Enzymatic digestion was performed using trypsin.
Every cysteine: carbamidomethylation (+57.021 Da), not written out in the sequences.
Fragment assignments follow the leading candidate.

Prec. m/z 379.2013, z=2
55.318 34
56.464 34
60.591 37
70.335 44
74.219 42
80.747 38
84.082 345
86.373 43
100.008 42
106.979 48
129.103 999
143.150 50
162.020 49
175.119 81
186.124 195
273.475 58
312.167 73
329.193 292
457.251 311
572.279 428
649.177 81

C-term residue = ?
Arginine, R.

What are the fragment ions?
84.082 [immonium K-NH3], 175.119 [y1], 186.124 [b2], 312.167 [y3-NH3], 329.193 [y3], 457.251 [y4], 572.279 [y5]

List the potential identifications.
{"GKDQPGR": "98%"}

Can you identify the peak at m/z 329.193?
The peak at m/z 329.193 is y3: the last 3 residues (PGR), charge 1+.

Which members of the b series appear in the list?
b2.